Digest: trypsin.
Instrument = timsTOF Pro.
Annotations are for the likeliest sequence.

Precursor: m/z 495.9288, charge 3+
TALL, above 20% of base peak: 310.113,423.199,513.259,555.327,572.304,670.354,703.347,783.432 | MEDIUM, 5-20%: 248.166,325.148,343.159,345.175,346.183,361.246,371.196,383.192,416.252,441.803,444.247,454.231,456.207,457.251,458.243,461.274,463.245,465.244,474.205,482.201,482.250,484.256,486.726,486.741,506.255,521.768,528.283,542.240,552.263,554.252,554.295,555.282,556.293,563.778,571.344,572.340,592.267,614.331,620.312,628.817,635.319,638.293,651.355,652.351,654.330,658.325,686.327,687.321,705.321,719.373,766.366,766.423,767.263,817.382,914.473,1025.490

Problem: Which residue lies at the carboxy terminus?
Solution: It is lysine (K).

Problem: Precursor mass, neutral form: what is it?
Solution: 1484.765 Da, where the mass equals 3 times (m/z − 1.00728).

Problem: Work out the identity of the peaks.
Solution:
| m/z | ion |
|---|---|
| 310.113 | internal-DGH |
| 343.159 | internal-DVQ |
| 345.175 | b3 |
| 361.246 | y3 |
| 416.252 | a4 |
| 423.199 | internal-LDGH |
| 444.247 | b4 |
| 474.205 | internal-DVQM |
| 513.259 | y9-NH3(2+) |
| 521.768 | y9(2+) |
| 554.295 | b5-H2O |
| 555.282 | b5-NH3 |
| 555.327 | y5 |
| 572.304 | b5 |
| 620.312 | y11-NH3(2+) |
| 628.817 | y11(2+) |
| 652.351 | y6-H2O |
| 670.354 | y6 |
| 686.327 | b6-NH3 |
| 703.347 | b6 |
| 766.423 | y7-NH3 |
| 783.432 | y7 |
| 914.473 | y8 |
| 1025.490 | y9-NH3 |

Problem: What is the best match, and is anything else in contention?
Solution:
  TKDVQMLDGHITK (almost certain)

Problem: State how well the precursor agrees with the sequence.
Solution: The error is -0.8 ppm, given a calculated m/z of 495.9292.

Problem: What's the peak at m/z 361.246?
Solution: m/z: 361.246 | Ion: y3 | Description: the last 3 residues (ITK), charge 1+